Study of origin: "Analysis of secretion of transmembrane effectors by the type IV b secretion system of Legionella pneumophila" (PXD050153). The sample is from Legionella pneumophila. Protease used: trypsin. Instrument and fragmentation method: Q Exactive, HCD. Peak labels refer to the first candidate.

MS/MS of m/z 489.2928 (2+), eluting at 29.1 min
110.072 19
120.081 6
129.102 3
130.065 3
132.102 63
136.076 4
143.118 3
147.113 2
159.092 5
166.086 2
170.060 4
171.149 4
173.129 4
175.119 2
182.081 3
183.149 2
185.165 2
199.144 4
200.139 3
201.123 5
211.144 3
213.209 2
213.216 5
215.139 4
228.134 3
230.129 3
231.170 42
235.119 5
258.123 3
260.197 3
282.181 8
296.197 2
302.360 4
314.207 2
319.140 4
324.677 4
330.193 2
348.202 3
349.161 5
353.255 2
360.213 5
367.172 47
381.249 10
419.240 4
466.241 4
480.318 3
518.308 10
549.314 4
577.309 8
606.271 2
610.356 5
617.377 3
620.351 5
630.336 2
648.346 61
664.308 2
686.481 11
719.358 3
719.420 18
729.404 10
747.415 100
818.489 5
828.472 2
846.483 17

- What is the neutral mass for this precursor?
  976.571 Da, which is the difference m/z − 1.00728 multiplied by 2.

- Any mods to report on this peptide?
  No reportable modification.

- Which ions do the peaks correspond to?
  110.07 imm(H) | 132.10 y1 | 171.15 int. VV-CO | 183.15 int. PI-CO | 199.14 int. VV | 211.14 int. PI | 231.17 y2 | 235.12 int. HP | 282.18 int. PIA | 324.68 b6 2+ | 348.20 int. HPI | 349.16 b3-H2O | 367.17 b3 | 381.25 int. PIAV | 419.24 int. HPIA | 480.32 int. PIAVV | 549.31 a5 | 577.31 b5 | 620.35 a6 | 630.34 b6-H2O | 648.35 b6 | 719.42 a7 | 729.40 b7-H2O | 747.42 b7 | 818.49 a8 | 828.47 b8-H2O | 846.48 b8

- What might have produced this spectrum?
  TQHPIAVVL
Match confidence: 0.98